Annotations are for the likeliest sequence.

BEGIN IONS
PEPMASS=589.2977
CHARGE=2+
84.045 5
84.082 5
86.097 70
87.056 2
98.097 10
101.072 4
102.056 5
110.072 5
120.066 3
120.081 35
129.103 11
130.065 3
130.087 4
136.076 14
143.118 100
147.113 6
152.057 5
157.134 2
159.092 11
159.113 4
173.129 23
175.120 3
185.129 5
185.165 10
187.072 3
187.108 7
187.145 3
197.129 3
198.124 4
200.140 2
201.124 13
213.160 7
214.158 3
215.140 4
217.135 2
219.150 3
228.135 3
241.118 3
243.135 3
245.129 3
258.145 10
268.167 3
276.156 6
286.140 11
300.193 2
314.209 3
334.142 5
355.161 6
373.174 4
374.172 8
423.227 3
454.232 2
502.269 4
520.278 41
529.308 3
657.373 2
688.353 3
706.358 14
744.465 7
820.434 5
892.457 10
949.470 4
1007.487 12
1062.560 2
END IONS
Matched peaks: 84.045 is imm E-H2O, 84.082 is imm K-NH3, 86.097 is imm L/I, 102.056 is imm E, 120.081 is imm F, 129.103 is y1-H2O, 130.087 is y1-NH3, 143.118 is a1, 147.113 is y1, 159.092 is imm W, 159.113 is int SV-CO, 187.108 is int SV, 217.135 is int PF-CO, 245.129 is int PF, 258.145 is a2, 276.156 is y2, 286.140 is b2, 355.161 is b3-H2O, 373.174 is b3, 374.172 is int PFE, 423.227 is y3, 454.232 is b4-H2O, 502.269 is y4-H2O, 520.278 is y4, 688.353 is y5-H2O, 706.358 is y5, 892.457 is y7, 1007.487 is y8
Likeliest peptide: (cam)-IDSVWPFEK, 0.90
Modified residues: carbamidomethylation on the N-terminus | Molecular formula: C56H80N12O16 | Calculated monoisotopic mass: 1176.5815 Da | Intensity explained: 69% | Protein match: Synaptic vesicle membrane protein VAT-1 homolog (Vat1, Q62465) | Protein positions: 371-379 | Protein's organism: Mus musculus | Neutral mass: 1176.581 Da | Order not fixed by the main ion series: none

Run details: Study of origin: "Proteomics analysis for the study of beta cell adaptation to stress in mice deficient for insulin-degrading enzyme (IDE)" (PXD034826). The biological material was derived from Mus musculus. Experimental condition: strain: NOD; material: pancreatic islets. Peptides were generated by digestion with trypsin. Mass spectrometer used: timsTOF. Fragment m/z values are singly charged equivalents where a charge could be assigned, and as recorded otherwise.